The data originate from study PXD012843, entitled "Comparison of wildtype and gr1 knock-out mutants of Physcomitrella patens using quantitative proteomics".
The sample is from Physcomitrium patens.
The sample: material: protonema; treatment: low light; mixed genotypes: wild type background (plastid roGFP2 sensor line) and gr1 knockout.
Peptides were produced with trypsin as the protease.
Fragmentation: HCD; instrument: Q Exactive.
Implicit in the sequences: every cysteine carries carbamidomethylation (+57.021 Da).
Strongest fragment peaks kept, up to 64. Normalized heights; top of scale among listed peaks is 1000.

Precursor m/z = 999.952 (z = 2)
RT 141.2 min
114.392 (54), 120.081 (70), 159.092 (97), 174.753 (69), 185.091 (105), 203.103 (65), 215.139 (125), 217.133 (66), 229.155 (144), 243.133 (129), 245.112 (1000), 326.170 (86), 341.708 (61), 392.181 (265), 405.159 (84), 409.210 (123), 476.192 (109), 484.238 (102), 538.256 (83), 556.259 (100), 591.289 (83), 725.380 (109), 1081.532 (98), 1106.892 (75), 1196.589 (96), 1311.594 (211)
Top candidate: AWM[Oxidation]AAQDQPHENLVFPE
Confidence in the match: 85%
Other possibilities: something else, probability 15%
PTMs: oxidation on M3 | Formula: C89H127N23O28S | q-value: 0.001 | Observed mass: 1997.889 Da | Peptide ends: one end was not made by the enzyme | Residues the ladder does not order: A1-M3, A5-Q8, P9-V14, P16-E17
Ions assigned: {"y2": 245.11, "y3": 392.18, "y9": 1081.53, "b3": 405.16, "b4": 476.19, "PHENL internal": 591.29, "imm F": 120.08, "imm W": 159.09}